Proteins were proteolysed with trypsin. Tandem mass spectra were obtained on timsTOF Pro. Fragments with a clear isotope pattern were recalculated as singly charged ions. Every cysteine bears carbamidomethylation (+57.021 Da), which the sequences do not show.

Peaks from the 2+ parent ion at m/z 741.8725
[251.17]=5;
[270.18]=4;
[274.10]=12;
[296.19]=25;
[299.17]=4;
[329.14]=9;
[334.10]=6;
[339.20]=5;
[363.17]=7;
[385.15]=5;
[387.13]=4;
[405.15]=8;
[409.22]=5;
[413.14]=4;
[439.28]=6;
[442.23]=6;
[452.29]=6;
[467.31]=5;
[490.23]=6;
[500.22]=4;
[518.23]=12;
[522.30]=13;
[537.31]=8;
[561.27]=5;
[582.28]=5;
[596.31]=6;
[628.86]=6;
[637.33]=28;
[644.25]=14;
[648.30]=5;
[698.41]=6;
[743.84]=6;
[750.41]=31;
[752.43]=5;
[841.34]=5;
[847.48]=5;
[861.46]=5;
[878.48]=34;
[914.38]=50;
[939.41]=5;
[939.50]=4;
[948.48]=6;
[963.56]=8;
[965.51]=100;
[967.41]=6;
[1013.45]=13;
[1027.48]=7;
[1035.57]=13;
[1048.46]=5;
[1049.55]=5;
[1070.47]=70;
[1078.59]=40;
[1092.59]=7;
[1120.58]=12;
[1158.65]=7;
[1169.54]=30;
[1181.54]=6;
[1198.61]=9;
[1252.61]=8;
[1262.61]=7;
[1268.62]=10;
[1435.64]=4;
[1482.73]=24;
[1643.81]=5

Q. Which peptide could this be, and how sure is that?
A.
#1 ASDMLSQLDLFSR, probability 90%

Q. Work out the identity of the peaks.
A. 409.22 = y3, 522.30 = y4, 637.33 = y5, 750.41 = y6, 878.48 = y7, 965.51 = y8, 1078.59 = y9, 274.10 = b3, 405.15 = b4, 518.23 = b5, 861.46 = y7-NH3, 948.48 = y8-NH3, 596.31 = y10-H2O²⁺, 387.13 = b4-H2O, 500.22 = b5-H2O, 490.23 = a5, 1482.73 = precursor, 334.10 = internal SDM

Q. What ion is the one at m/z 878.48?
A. Identity of m/z 878.48: y7 - the last 7 residues (QLDLFSR), charge 1+.

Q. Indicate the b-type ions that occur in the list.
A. b3, b4 and b5.